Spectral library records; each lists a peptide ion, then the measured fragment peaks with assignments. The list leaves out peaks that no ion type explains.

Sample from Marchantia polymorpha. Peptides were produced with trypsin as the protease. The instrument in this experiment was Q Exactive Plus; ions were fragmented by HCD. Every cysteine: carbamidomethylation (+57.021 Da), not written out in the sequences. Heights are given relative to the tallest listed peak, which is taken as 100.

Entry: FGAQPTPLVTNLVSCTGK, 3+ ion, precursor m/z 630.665
101.071 14 imm(Q)
120.081 32 imm(F)
129.102 10 y(1)-H2O
147.113 9 y(1)
171.113 10 internal-PT-CO
183.112 12 internal-VT-H2O
183.149 14 internal-PL-CO
185.165 21 internal-LV-CO
187.107 10 y(2)-NH3
199.107 9 internal-PT
200.102 10 internal-AQ
200.139 11 internal-NL-CO
201.123 28 internal-VT
204.134 15 y(2)
205.097 26 b(2)
211.144 18 internal-PL
213.159 22 internal-LV
216.097 26 internal-TN
228.134 13 internal-NL
276.134 18 b(3)
305.181 24 y(3)
310.212 11 internal-PLV
329.181 9 internal-TNL
404.191 33 b(4)
409.243 12 internal-PTPL
465.211 22 y(4)
552.243 96 y(5)
584.283 13 b(6)-H2O
602.289 22 b(6)
636.336 10 y(12)-NH3++
651.312 100 y(6)
699.345 8 b(7)
764.395 30 y(7)
812.428 45 b(8)
878.437 26 y(8)
911.497 18 b(9)
962.455 11 y(9)-NH3
979.485 36 y(9)
1078.551 9 y(10)
1126.585 10 b(11)
Posterior probability: 0.99

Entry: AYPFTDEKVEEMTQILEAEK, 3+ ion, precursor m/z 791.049
104.053 8 imm(M)
129.102 23 y(1)-H2O
130.086 9 y(1)-NH3
136.075 77 imm(Y)
147.113 19 y(1)
207.112 100 a(2)
217.133 66 internal-PF-CO
235.107 25 b(2)
245.128 35 internal-PF
258.144 12 y(2)-H2O
276.153 9 y(2)
346.175 10 internal-PFT
347.192 27 y(3)
461.202 17 internal-PFTD
476.234 22 y(4)
589.319 35 y(5)
590.241 12 internal-PFTDE
702.409 27 y(6)
713.015 46 y(18)+++
813.441 8 y(7)-NH3
830.464 21 y(7)
838.924 12 y(14)++
896.439 8 y(15)++
931.509 30 y(8)
946.959 39 y(16)++
1011.495 27 y(17)-H2O++
1020.495 28 y(17)++
1062.547 16 y(9)
1069.021 52 y(18)++
1191.594 11 y(10)
1320.629 22 y(11)
1419.695 12 y(12)
Posterior probability: 0.99

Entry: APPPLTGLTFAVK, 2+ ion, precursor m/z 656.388
120.081 17 imm(F)
129.102 11 y(1)-H2O
141.102 92 a(2)
147.112 14 y(1)
169.097 69 b(2)
266.148 10 b(3)
523.816 14 y(10)++
572.340 99 y(11)++
620.866 52 y(12)++
836.488 14 y(8)
1046.623 39 y(10)
1143.672 100 y(11)
Posterior probability: 0.99

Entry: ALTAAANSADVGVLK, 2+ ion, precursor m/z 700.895
101.108 17 imm(K)
129.102 54 y(1)-H2O
130.086 12 y(1)-NH3
147.112 71 y(1)
157.133 63 a(2)
185.128 55 b(2)
244.129 41 internal-TAA
260.196 22 y(2)
268.164 47 b(3)-H2O
286.175 41 b(3)
315.166 37 internal-TAAA
339.202 39 b(4)-H2O
357.213 21 b(4)
400.256 15 a(5)
410.241 22 b(5)-H2O
416.286 24 y(4)
428.247 13 b(5)
515.352 33 y(5)
630.383 18 y(6)
788.452 40 y(8)
885.468 17 y(9)-NH3
902.492 78 y(9)
956.494 13 y(10)-NH3
973.531 100 y(10)
1044.564 73 y(11)
1115.594 26 y(12)
1216.639 26 y(13)
Posterior probability: 0.90